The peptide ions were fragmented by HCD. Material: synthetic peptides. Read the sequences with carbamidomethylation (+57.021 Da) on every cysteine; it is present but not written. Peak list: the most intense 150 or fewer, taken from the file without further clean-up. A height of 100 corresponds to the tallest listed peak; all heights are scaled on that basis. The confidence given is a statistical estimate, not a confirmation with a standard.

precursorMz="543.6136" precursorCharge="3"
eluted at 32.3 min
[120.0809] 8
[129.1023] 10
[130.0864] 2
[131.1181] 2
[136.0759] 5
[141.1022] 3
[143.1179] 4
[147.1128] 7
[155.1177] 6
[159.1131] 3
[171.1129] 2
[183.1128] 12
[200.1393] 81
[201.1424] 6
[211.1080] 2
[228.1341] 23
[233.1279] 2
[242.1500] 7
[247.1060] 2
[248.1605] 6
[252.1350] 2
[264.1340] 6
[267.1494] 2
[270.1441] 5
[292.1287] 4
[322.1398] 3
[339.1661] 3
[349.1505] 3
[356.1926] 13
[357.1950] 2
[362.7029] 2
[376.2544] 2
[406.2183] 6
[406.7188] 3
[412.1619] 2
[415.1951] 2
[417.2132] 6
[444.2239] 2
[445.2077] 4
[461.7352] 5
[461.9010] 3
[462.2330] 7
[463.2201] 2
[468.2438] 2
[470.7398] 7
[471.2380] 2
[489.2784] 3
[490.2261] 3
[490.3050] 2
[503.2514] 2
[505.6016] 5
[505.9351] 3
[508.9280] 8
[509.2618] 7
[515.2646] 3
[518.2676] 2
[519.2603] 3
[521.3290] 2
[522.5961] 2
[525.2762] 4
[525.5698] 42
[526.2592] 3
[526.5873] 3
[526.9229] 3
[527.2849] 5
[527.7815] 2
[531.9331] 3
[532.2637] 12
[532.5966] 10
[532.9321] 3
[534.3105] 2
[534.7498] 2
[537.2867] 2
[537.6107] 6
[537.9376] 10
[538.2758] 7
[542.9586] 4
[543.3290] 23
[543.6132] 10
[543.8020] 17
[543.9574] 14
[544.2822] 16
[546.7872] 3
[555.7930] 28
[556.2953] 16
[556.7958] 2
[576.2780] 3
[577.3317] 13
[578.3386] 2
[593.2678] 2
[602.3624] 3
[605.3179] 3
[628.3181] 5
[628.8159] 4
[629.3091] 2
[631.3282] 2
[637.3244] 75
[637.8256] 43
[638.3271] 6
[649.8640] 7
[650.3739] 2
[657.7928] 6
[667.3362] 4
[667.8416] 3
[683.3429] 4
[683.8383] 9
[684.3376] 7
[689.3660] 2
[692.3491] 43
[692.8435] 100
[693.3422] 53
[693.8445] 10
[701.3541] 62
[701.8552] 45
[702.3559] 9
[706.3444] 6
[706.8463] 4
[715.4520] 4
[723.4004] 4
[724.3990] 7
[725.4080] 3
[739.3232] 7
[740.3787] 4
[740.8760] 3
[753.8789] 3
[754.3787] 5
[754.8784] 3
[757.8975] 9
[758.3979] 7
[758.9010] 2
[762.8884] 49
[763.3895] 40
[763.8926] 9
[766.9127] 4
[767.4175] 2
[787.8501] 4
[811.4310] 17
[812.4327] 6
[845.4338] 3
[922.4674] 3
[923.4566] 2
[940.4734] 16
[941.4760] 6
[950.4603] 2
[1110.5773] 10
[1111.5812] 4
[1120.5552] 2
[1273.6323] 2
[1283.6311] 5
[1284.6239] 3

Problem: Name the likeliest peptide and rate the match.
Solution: NLQYGIESFSNKTK [confident, 99%]

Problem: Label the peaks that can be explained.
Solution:
| m/z | ion |
|---|---|
| 120.0809 | imm F |
| 129.1023 | y_1-H2O |
| 130.0864 | y_1-NH3 |
| 136.0759 | imm Y |
| 143.1179 | GI-CO internal |
| 147.1128 | y_1 |
| 171.1129 | GI internal |
| 200.1393 | a_2 |
| 201.1424 | a_2 13C |
| 211.1080 | b_2-NH3 |
| 228.1341 | b_2 |
| 242.1500 | LQ internal |
| 248.1605 | y_2 |
| 264.1340 | QY-CO internal |
| 292.1287 | QY internal |
| 322.1398 | SFS internal |
| 339.1661 | b_3-NH3 |
| 349.1505 | QYG internal |
| 356.1926 | b_3 |
| 357.1950 | b_3 13C |
| 362.7029 | y_6^2+ |
| 376.2544 | y_3 |
| 406.2183 | y_7^2+ |
| 406.7188 | y_7^2+ 13C |
| 461.7352 | y_8-H2O^2+ |
| 462.2330 | LQYG internal |
| 463.2201 | YGIE internal |
| 470.7398 | y_8^2+ |
| 471.2380 | y_8^2+ 13C |
| 505.6016 | y_13^3+ |
| 505.9351 | y_13^3+ 13C |
| 519.2603 | b_4 |
| 527.2849 | y_9^2+ |
| 527.7815 | y_9^2+ 13C |
| 537.6107 | prec-H2O^3+ |
| 537.9376 | prec-NH3^3+ |
| 538.2758 | prec-NH3^3+ 13C |
| 543.6132 | prec^3+ |
| 546.7872 | y_10-H2O^2+ |
| 555.7930 | y_10^2+ |
| 556.2953 | y_10^2+ 13C |
| 556.7958 | y_10^2+ 13C2 |
| 576.2780 | b_5 |
| 577.3317 | y_5 |
| 578.3386 | y_5 13C |
| 628.3181 | y_11-H2O^2+ |
| 628.8159 | y_11-H2O^2+ 13C |
| 637.3244 | y_11^2+ |
| 637.8256 | y_11^2+ 13C |
| 638.3271 | y_11^2+ 13C2 |
| 689.3660 | b_6 |
| 692.3491 | y_12-H2O^2+ |
| 692.8435 | y_12-NH3^2+ |
| 693.3422 | y_12-NH3^2+ 13C |
| 693.8445 | y_12-NH3^2+ 13C2 |
| 701.3541 | y_12^2+ |
| 701.8552 | y_12^2+ 13C |
| 702.3559 | y_12^2+ 13C2 |
| 724.3990 | y_6 |
| 725.4080 | y_6 13C |
| 757.8975 | y_13^2+ |
| 758.3979 | y_13^2+ 13C |
| 758.9010 | y_13^2+ 13C2 |
| 811.4310 | y_7 |
| 812.4327 | y_7 13C |
| 922.4674 | y_8-H2O |
| 940.4734 | y_8 |
| 941.4760 | y_8 13C |
| 1110.5773 | y_10 |
| 1111.5812 | y_10 13C |
| 1273.6323 | y_11 |